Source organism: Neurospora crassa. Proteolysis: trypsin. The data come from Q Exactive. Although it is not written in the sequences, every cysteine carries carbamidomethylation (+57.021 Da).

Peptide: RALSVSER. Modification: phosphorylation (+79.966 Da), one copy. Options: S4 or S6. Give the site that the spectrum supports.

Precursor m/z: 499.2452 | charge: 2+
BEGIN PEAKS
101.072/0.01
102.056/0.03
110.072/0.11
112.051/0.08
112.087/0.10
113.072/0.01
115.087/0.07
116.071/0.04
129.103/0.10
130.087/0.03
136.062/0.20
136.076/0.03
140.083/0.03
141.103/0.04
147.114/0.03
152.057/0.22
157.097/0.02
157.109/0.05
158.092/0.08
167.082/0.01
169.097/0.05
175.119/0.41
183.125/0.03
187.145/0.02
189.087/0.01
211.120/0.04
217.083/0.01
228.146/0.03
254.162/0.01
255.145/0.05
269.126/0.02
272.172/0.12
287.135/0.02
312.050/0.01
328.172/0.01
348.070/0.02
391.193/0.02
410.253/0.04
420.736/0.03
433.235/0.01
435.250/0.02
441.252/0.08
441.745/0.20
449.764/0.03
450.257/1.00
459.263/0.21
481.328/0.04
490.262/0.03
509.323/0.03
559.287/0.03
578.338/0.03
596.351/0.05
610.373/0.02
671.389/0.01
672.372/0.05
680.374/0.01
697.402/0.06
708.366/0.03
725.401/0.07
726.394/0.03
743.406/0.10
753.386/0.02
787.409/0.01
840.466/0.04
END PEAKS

The peptide is RALS[Phospho]VSER; the site is S4. There is a fit between y3 at 391.193 and y4 at 490.262 and S4, and none between y3 at 391.193 and y4 at 490.262 and S6.

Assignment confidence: 0.99
Interpreted peaks:
450.26	p-H3PO4²⁺
175.12	y1
743.41	y7-H3PO4
112.09	Imm-R-NH3
158.09	y1-NH3
725.40	b7-H3PO4
157.11	y1-H2O
672.37	y6-H3PO4
596.35	b6-H3PO4
410.25	b4-H3PO4
211.12	b2-NH3
490.26	y4
509.32	b5-H3PO4
102.06	Imm-E
228.15	b2
559.29	y5-H3PO4
391.19	y3
287.14	y2-NH3
217.08	SE internal
189.09	SE-CO internal